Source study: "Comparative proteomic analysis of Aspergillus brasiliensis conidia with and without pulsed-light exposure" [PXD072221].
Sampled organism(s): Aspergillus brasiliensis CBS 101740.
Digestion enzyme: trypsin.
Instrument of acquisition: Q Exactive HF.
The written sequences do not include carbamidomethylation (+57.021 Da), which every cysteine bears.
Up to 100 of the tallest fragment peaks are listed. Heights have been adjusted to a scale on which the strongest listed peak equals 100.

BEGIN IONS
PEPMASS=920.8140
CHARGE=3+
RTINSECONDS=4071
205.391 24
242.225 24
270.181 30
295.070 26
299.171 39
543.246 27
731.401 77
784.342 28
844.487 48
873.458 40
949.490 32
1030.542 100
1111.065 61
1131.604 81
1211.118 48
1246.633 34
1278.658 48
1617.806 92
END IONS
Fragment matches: 731.401: y6, 844.487: y7 +I, 1030.542: y9 +GE, 1131.604: y10 +T, 1278.658: y11 +F, 1617.806: y15, 873.458: y16++ +K, 1111.065: y20++, 270.181: b3 +IGV, 299.171: int GVAA
Sequence: IGVAAQNVFDKPNGAFTGEISVEQLR
Probability: 0.90
Formula: C122H194N34O39
Theoretical neutral mass: 2759.4242 Da
Mass error: -1.5 ppm
Matched intensity: 72%
Bonds covered: 9 of 25
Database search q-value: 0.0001
From protein: Triosephosphate isomerase (ASPBRDRAFT_165916, A0A1L9UZR2)
Species: Aspergillus brasiliensis
Stretches of unproven order: I1-V3, A4-Q6, N7-D10, P12-A15, G18-E19, S21-R26